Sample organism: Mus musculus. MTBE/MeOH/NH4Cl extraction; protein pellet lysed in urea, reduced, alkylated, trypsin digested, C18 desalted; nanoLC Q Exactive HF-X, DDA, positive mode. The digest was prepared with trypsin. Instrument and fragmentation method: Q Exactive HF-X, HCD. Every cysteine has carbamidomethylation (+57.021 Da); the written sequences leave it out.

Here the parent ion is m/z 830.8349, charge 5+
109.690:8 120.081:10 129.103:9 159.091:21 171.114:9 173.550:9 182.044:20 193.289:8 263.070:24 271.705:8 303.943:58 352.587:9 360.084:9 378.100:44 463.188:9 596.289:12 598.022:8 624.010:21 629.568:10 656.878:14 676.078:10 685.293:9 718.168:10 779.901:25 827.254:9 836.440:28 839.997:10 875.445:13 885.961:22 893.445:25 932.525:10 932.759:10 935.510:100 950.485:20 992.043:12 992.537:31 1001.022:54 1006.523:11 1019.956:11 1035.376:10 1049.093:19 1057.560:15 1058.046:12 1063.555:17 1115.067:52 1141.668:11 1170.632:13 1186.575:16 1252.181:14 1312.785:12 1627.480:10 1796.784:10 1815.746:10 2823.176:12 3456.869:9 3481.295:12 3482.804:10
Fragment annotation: 120.081 F immonium; 129.103 y1-H2O; 159.091 W immonium; 596.289 b5; 624.010 y16+++; 656.878 y11++; 779.901 y13++; 836.440 y14++; 875.445 b8-H2O; 893.445 b8; 935.510 y16++; 992.043 y17++; 1006.523 b9; 1063.555 b10
Call: DFHPVPSIIGINNDEYGWILPTIMDPAQKIEEITRK (tentative)
Observed mass: 4149.138 Da